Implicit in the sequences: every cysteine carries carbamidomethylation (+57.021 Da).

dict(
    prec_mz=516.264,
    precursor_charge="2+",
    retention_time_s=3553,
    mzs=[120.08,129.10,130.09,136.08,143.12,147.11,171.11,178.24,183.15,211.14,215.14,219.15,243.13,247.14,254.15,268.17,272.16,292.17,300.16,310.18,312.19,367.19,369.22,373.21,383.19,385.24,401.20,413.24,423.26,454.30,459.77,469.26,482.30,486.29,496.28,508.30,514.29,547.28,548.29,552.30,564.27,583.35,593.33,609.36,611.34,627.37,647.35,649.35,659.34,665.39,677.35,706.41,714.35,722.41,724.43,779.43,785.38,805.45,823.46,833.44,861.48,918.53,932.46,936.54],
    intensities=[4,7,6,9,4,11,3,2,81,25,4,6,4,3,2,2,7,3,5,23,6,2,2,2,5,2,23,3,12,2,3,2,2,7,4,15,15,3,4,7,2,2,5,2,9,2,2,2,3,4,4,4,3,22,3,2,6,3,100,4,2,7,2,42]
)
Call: VFAFAEGYK
Probability correct: 90%
Mods: none | Theoretical neutral mass: 1030.5124 Da | Matched intensity: 15% | Precursor neutral mass: 1030.513 Da | Residues the ladder does not order: F4-E6
Interpreted peaks:
immonium F 120.08
y1-H2O 129.10
y1-NH3 130.09
immonium Y 136.08
y1 147.11
a2 219.15
b2 247.14
y2-H2O 292.17
y2 310.18
y3 367.19
y6 714.35
y7 785.38
y8 932.46

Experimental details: Species of origin: Moorella thermoacetica ATCC 39073. The sample: strain: ATCC 39073. Digested with trypsin. Fragment spectra were generated by HCD and measured on Orbitrap Fusion Lumos.